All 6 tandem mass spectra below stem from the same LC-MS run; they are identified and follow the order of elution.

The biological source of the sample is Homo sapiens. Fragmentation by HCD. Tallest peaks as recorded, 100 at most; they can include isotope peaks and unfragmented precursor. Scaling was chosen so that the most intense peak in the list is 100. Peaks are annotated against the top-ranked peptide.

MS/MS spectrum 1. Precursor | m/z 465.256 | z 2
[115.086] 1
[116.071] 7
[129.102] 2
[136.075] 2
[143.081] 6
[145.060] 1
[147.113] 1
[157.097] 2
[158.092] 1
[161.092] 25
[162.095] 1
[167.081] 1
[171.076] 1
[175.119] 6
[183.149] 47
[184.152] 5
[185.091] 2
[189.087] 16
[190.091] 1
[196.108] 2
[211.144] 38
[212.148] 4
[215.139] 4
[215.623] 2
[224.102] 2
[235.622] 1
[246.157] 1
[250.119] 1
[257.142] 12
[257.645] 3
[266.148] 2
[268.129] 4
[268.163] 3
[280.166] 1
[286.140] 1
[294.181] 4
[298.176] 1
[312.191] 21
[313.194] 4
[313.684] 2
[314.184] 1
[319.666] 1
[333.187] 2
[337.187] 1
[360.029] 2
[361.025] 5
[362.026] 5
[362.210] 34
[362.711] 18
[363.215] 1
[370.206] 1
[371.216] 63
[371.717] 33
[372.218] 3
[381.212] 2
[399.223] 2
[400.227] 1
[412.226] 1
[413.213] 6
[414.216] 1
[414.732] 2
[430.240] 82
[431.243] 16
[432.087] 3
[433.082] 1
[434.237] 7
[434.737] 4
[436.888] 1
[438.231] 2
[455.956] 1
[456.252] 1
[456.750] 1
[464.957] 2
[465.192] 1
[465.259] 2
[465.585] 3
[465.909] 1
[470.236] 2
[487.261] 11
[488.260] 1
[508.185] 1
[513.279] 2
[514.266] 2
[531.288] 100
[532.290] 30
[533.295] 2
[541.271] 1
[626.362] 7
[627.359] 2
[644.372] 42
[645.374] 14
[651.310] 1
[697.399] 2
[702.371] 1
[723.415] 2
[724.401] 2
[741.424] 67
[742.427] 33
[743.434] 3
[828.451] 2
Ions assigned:
  175.119 y1 +R
  246.157 y2 +A
  333.187 y3 +S
  430.240 y4 +P
  215.623 y4 2+
  531.288 y5 +T
  266.148 y5 2+
  644.372 y6 +L
  741.424 y7 +P
  371.216 y7 2+
  828.451 y8 +S
  414.732 y8 2+
  189.087 b2 +TS
  286.140 b3 +P
  399.223 b4 +L
  158.092 y1-NH3
  412.226 y4-H2O
  413.213 y4-NH3
  513.279 y5-H2O
  514.266 y5-NH3
  257.142 y5-H2O 2+
  626.362 y6-H2O
  313.684 y6-H2O 2+
  723.415 y7-H2O
  724.401 y7-NH3
  362.210 y7-H2O 2+
  171.076 b2-H2O
  268.129 b3-H2O
  381.212 b4-H2O
  161.092 a2
  456.252 parent-H2O 2+
  465.259 parent 2+
  157.097 internal-SP-CO
  167.081 internal-SP-H2O
  183.149 internal-PL-CO
  185.091 internal-SP
  211.144 internal-PL
  215.139 internal-LT
  280.166 internal-SPL-H2O
  294.181 internal-PLT-H2O
  298.176 internal-SPL
  312.191 internal-PLT
  162.095 a2 M+1
  184.152 internal-PL-CO M+1
  190.091 b2 M+1
  212.148 internal-PL M+1
  257.645 y5-H2O 2+ M+1
  313.194 internal-PLT M+1
  314.184 y6-H2O 2+ M+1
  362.711 y7-H2O 2+ M+1
  363.215 y7-H2O 2+ M+2
  371.717 y7 2+ M+1
  372.218 y7 2+ M+2
  400.227 b4 M+1
  414.216 y4-NH3 M+1
  431.243 y4 M+1
  456.750 parent-H2O 2+ M+1
  532.290 y5 M+1
  533.295 y5 M+2
  627.359 y6-H2O M+1
  645.374 y6 M+1
  742.427 y7 M+1
  743.434 y7 M+2
Proposed peptide: TSPLTPSAR [0.99]
Formula: C39H68N12O14
Share of listed intensity explained: 90%

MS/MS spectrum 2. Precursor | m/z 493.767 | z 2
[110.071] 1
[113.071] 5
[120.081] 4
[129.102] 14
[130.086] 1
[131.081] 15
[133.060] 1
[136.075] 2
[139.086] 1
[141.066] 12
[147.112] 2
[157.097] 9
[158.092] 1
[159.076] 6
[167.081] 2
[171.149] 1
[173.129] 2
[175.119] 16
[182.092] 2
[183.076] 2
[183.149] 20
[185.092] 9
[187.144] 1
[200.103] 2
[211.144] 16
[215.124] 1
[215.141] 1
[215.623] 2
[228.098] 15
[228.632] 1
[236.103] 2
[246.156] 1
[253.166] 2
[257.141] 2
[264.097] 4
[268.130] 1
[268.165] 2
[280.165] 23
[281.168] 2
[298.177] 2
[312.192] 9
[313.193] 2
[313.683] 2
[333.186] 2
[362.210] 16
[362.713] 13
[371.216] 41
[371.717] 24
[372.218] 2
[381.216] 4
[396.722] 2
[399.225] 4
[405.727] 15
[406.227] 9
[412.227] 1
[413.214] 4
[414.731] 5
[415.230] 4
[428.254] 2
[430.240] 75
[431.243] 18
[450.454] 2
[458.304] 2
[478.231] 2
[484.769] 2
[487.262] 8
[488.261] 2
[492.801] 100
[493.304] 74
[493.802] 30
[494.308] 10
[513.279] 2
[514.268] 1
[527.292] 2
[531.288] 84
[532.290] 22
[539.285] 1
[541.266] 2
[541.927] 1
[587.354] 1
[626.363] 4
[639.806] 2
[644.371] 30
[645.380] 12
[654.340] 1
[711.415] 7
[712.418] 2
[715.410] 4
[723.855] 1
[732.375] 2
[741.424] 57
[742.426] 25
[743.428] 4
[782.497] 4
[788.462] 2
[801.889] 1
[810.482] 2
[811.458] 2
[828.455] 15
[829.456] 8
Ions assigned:
  175.119 y1 +R
  246.156 y2 +A
  333.186 y3 +S
  430.240 y4 +P
  531.288 y5 +T
  644.371 y6 +L
  741.424 y7 +P
  371.216 y7 2+
  828.455 y8 +S
  414.731 y8 2+
  159.076 b2 +GT
  654.340 b7
  158.092 y1-NH3
  412.227 y4-H2O
  413.214 y4-NH3
  513.279 y5-H2O
  257.141 y5-H2O 2+
  626.363 y6-H2O
  313.683 y6-H2O 2+
  362.210 y7-H2O 2+
  405.727 y8-H2O 2+
  141.066 b2-H2O
  228.098 b3-H2O
  539.285 b6-H2O
  131.081 a2
  157.097 internal-SP-CO
  167.081 internal-SP-H2O
  183.149 internal-PL-CO
  185.092 internal-SP
  211.144 internal-PL
  280.165 internal-SPL-H2O
  298.177 internal-SPL
  312.192 internal-PLT
  399.225 internal-TSPL
  281.168 internal-SPL-H2O M+1
  313.193 internal-PLT M+1
  362.713 y7-H2O 2+ M+1
  371.717 y7 2+ M+1
  372.218 y7 2+ M+2
  406.227 y8-H2O 2+ M+1
  415.230 y8 2+ M+1
  431.243 y4 M+1
  532.290 y5 M+1
  645.380 y6 M+1
  742.426 y7 M+1
  743.428 y7 M+2
  829.456 y8 M+1
Proposed peptide: GTSPLTPSAR [0.99]
Formula: C41H71N13O15
Share of listed intensity explained: 66%

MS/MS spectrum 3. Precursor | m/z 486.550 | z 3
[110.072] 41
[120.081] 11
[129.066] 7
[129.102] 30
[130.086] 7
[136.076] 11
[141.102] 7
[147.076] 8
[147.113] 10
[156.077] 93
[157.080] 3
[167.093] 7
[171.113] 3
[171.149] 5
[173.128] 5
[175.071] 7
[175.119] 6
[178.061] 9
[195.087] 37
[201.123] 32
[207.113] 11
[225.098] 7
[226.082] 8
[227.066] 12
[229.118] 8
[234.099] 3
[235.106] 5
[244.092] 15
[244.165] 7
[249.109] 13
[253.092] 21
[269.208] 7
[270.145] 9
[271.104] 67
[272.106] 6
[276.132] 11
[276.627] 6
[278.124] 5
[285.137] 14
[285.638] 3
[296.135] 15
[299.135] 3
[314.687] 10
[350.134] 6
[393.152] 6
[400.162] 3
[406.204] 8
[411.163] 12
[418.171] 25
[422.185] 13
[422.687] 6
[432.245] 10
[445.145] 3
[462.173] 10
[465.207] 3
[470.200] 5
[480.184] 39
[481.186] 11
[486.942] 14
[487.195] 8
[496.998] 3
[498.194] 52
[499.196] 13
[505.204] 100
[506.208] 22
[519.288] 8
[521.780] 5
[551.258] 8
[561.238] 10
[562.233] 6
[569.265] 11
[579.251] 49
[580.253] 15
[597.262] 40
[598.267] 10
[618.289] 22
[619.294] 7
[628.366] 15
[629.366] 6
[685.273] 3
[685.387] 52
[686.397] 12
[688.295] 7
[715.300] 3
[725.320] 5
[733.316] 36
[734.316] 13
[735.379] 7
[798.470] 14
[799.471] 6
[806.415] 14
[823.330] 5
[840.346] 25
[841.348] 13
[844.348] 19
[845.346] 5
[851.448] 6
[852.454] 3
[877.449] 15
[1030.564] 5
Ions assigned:
  156.077 y1 +H
  271.104 y2 +D
  418.171 y3 +F
  505.204 y4 +S
  618.289 y5 +I
  733.316 y6 +D
  195.087 b2 +GH
  296.135 b3 +T
  411.163 b4 +D
  498.194 b5 +S
  597.262 b6 +V
  299.135 b6 2+
  725.320 b7 +Q
  840.346 b8 +D
  253.092 y2-H2O
  400.162 y3-H2O
  487.195 y4-H2O
  715.300 y6-H2O
  844.348 y7-NH3
  422.185 y7-H2O 2+
  278.124 b3-H2O
  393.152 b4-H2O
  480.184 b5-H2O
  579.251 b6-H2O
  167.093 a2
  470.200 a5
  569.265 a6
  173.128 internal-IS-CO
  201.123 internal-IS
  207.113 internal-SF-CO
  229.118 internal-DI
  235.106 internal-SF
  244.092 internal-QD
  350.134 internal-SFD
  110.072 immonium H
  120.081 immonium F
  157.080 y1 M+1
  272.106 y2 M+1
  422.687 y7-H2O 2+ M+1
  481.186 b5-H2O M+1
  499.196 b5 M+1
  506.208 y4 M+1
  580.253 b6-H2O M+1
  598.267 b6 M+1
  619.294 y5 M+1
  734.316 y6 M+1
  841.348 b8 M+1
  845.346 y7-NH3 M+1
Proposed peptide: GHTDSVQDISFDH [0.99]
Formula: C61H88N18O24
Share of listed intensity explained: 67%

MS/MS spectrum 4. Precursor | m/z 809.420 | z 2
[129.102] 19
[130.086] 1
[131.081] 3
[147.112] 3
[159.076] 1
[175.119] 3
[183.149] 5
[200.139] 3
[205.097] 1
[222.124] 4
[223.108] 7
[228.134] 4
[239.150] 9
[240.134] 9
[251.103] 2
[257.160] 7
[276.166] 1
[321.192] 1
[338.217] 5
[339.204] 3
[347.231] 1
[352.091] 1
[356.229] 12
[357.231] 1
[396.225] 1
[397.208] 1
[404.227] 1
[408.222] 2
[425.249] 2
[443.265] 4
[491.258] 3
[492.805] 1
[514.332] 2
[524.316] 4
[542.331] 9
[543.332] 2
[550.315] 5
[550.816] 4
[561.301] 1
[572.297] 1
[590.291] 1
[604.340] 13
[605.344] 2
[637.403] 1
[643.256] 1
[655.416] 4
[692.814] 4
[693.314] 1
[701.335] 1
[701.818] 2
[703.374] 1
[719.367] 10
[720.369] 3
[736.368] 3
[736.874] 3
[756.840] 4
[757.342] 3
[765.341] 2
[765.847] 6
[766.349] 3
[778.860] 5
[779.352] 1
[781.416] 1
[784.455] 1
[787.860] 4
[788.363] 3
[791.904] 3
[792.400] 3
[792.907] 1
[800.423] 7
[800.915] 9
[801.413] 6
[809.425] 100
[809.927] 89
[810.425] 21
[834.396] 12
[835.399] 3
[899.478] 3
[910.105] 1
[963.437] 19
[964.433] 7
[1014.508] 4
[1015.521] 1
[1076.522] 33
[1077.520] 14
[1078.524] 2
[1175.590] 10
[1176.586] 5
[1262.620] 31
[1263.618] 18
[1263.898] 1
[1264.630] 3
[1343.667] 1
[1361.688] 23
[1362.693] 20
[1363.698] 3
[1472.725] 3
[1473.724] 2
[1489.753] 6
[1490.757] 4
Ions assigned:
  175.119 y1 +R
  276.166 y2 +T
  404.227 y3 +Q
  491.258 y4 +S
  604.340 y5 +L
  719.367 y6 +D
  834.396 y7 +D
  963.437 y8 +E
  1076.522 y9 +L
  1175.590 y10 +V
  1262.620 y11 +S
  1361.688 y12 +V
  1489.753 y13 +Q
  257.160 b2 +KQ
  356.229 b3 +V
  443.265 b4 +S
  542.331 b5 +V
  655.416 b6 +L
  784.455 b7 +E
  899.478 b8 +D
  1014.508 b9 +D
  1343.667 y12-H2O
  1472.725 y13-NH3
  736.368 y13-H2O 2+
  239.150 b2-H2O
  240.134 b2-NH3
  338.217 b3-H2O
  339.204 b3-NH3
  425.249 b4-H2O
  524.316 b5-H2O
  637.403 b6-H2O
  514.332 a5
  800.423 parent-H2O 2+
  800.915 parent-NH3 2+
  809.425 parent 2+
  200.139 internal-QV-CO
  228.134 internal-QV
  357.231 b3 M+1
  543.332 b5 M+1
  605.344 y5 M+1
  720.369 y6 M+1
  736.874 y13-H2O 2+ M+1
  801.413 parent-NH3 2+ M+1
  809.927 parent 2+ M+1
  810.425 parent 2+ M+2
  835.399 y7 M+1
  964.433 y8 M+1
  1077.520 y9 M+1
  1078.524 y9 M+2
  1176.586 y10 M+1
  1263.618 y11 M+1
  1264.630 y11 M+2
  1362.693 y12 M+1
  1363.698 y12 M+2
  1473.724 y13-NH3 M+1
  1490.757 y13 M+1
Proposed peptide: KQVSVLEDDLSQTR [0.90]
Formula: C67H116N20O26
Share of listed intensity explained: 83%

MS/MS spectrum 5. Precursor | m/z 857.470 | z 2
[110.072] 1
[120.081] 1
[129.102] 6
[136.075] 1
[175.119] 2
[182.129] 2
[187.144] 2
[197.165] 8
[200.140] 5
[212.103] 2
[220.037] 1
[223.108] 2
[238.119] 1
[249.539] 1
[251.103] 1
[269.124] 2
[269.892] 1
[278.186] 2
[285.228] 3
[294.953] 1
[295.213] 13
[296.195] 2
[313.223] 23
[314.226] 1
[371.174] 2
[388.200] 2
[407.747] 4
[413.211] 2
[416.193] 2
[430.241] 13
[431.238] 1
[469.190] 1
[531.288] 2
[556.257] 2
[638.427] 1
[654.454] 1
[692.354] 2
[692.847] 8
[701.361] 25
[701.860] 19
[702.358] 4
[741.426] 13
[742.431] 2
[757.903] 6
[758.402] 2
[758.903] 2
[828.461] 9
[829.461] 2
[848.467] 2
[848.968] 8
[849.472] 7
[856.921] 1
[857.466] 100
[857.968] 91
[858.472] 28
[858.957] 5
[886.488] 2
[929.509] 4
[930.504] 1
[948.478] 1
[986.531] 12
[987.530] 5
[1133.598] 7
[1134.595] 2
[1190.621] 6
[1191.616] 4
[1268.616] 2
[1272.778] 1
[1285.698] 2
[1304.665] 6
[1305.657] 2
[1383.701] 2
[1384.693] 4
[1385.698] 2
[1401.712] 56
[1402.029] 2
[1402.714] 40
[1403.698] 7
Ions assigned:
  175.119 y1 +R
  430.241 y4 +PSA
  531.288 y5 +T
  741.426 y7 +PL
  828.461 y8 +S
  929.509 y9 +T
  986.531 y10 +G
  1133.598 y11 +F
  1190.621 y12 +G
  1304.665 y13 +N
  1401.712 y14 +P
  701.361 y14 2+
  757.903 y15 2+ +I
  200.140 b2 +KA
  313.223 b3 +I
  886.488 b9
  413.211 y4-NH3
  1383.701 y14-H2O
  1384.693 y14-NH3
  692.354 y14-H2O 2+
  692.847 y14-NH3 2+
  182.129 b2-H2O
  295.213 b3-H2O
  296.195 b3-NH3
  285.228 a3
  848.467 parent-H2O 2+
  857.466 parent 2+
  212.103 internal-PN
  269.124 internal-PNG
  416.193 internal-PNGF
  120.081 immonium F
  314.226 b3 M+1
  701.860 y14 2+ M+1
  702.358 y14 2+ M+2
  742.431 y7 M+1
  758.402 y15 2+ M+1
  758.903 y15 2+ M+2
  829.461 y8 M+1
  857.968 parent 2+ M+1
  858.472 parent 2+ M+2
  987.530 y10 M+1
  1134.595 y11 M+1
  1191.616 y12 M+1
  1305.657 y13 M+1
  1385.698 y14-NH3 M+1
  1402.714 y14 M+1
Proposed peptide: KAIPNGFGTSPLTPSAR [0.99]
Formula: C76H124N22O23
Share of listed intensity explained: 87%

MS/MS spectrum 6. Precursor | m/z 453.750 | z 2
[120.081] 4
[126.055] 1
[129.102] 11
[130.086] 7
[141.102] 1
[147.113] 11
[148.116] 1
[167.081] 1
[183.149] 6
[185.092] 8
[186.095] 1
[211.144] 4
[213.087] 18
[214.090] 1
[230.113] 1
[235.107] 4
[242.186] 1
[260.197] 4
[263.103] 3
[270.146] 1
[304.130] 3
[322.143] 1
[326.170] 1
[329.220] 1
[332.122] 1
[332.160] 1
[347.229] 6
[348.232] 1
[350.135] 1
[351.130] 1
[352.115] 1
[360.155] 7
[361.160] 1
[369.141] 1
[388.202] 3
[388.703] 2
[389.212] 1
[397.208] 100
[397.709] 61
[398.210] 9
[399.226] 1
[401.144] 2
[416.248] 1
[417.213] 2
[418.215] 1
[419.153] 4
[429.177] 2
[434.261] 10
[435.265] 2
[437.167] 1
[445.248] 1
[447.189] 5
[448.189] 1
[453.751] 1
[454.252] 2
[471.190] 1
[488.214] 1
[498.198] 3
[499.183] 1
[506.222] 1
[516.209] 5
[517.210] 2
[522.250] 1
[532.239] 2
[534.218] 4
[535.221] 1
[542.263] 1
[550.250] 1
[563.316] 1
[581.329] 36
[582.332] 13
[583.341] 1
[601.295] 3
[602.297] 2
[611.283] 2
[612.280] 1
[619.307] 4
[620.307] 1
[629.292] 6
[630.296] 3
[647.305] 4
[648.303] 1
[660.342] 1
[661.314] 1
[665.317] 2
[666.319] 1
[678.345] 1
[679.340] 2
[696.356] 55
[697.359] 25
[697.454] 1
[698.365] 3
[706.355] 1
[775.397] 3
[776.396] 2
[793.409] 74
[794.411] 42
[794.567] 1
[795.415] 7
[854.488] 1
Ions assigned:
  147.113 y1 +K
  260.197 y2 +L
  347.229 y3 +S
  434.261 y4 +S
  581.329 y5 +F
  696.356 y6 +D
  793.409 y7 +P
  397.208 y7 2+
  211.144 b2 +IP
  326.170 b3 +D
  647.305 b6 +FSS
  129.102 y1-H2O
  130.086 y1-NH3
  242.186 y2-H2O
  329.220 y3-H2O
  416.248 y4-H2O
  563.316 y5-H2O
  678.345 y6-H2O
  775.397 y7-H2O
  388.202 y7-H2O 2+
  542.263 b5-H2O
  629.292 b6-H2O
  183.149 a2
  619.307 a6
  453.751 parent 2+
  185.092 internal-PD-CO
  213.087 internal-PD
  235.107 internal-FS
  263.103 internal-DF
  332.122 internal-DFS-H2O
  350.135 internal-DFS
  360.155 internal-PDF
  437.167 internal-DFSS
  447.189 internal-PDFS
  534.218 internal-PDFSS
  120.081 immonium F
  148.116 y1 M+1
  186.095 internal-PD-CO M+1
  214.090 internal-PD M+1
  348.232 y3 M+1
  361.160 internal-PDF M+1
  388.703 y7-H2O 2+ M+1
  397.709 y7 2+ M+1
  398.210 y7 2+ M+2
  435.265 y4 M+1
  448.189 internal-PDFS M+1
  535.221 internal-PDFSS M+1
  582.332 y5 M+1
  583.341 y5 M+2
  620.307 a6 M+1
  630.296 b6-H2O M+1
  648.303 b6 M+1
  697.359 y6 M+1
  698.365 y6 M+2
  776.396 y7-H2O M+1
  794.411 y7 M+1
  795.415 y7 M+2
Proposed peptide: IPDFSSLK [0.99]
Formula: C42H67N9O13
Share of listed intensity explained: 92%